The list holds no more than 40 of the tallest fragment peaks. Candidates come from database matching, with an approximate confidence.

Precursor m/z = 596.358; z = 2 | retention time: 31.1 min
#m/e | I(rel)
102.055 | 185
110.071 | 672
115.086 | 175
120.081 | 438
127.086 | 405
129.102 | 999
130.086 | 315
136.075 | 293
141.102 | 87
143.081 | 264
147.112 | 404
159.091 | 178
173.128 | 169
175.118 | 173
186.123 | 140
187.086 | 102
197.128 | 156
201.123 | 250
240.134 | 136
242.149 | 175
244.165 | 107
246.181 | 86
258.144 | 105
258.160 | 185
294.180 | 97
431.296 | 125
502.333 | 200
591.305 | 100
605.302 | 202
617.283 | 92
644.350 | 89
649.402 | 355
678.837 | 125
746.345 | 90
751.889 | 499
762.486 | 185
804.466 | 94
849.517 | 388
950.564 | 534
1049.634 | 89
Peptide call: AAVTSLFAK[+57.0215]VK
How sure: 0.90
Other possibilities: none close
PTMs: carbamidomethylation on K9
Formula: C55H94N14O15
Calculated monoisotopic mass: 1190.7023 Da
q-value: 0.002
Species: Bos taurus
Peak annotations:
m/z 147.112: y1
m/z 246.181: y2
m/z 431.296: y3
m/z 502.333: y4
m/z 649.402: y5
m/z 762.486: y6
m/z 849.517: y7
m/z 950.564: y8
m/z 1049.634: y9
m/z 143.081: b2
m/z 242.149: b3
m/z 129.102: y1-18
m/z 130.086: y1-17
m/z 115.086: a2
m/z 120.081: immonium F

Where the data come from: Species in the dataset: Homo sapiens and Mycobacterium tuberculosis H37Rv. Proof-of-concept study testing whether pulmonary tuberculosis can be diagnosed from exhaled breath condensate (EBC) by detecting Mycobacterium tuberculosis lipids, lipoarabinomannan and proteins. Label-free proteomics compared individual EBCs from smear-positive adult TB patients and culture- or smear-positive children with healthy adults, healthy children and adults with bacterial pneumonia, and followed some children during anti-TB treatment. The proteins had been digested by trypsin. Source instrument: Q Exactive HF-X.